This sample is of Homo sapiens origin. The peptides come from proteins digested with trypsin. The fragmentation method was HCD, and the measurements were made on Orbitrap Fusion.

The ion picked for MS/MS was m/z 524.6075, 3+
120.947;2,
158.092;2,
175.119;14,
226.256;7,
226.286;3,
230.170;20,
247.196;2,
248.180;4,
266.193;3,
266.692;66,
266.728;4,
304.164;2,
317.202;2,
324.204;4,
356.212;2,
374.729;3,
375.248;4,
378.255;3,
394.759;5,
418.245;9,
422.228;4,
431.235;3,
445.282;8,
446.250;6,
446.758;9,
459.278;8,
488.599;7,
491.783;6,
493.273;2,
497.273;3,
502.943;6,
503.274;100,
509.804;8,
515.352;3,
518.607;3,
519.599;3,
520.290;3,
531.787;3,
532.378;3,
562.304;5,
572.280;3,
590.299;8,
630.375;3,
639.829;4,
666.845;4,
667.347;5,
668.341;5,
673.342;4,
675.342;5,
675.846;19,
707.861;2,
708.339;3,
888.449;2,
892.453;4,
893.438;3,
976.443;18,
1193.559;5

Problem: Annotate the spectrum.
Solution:
y1-NH3: 158.09
y1: 175.12
intact tag: 230.17
y2^2: 266.69
b1: 317.20
y3^2: 324.20
y4^2: 374.73
y5^2: 418.25
b2: 446.25
prec-CH4SO^3: 503.27
y2-NH3: 515.35
prec-H2O^3: 518.61
y2: 532.38
a4: 562.30
b4-H2O: 572.28
b4: 590.30
y3-NH3: 630.38
b8-CH4SO: 976.44

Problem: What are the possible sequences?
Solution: [+229.1629]-SEGSM[+15.9949]STDK[+229.1629]R
P(correct): 99%
Alternative assignments: -

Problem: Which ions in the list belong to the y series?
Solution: y1, y2, y3, y4 and y5.

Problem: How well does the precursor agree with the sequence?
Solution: Compared with the calculated m/z (524.6082), the error amounts to -1.3 ppm.

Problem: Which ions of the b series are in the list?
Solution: b1, b2 and b4.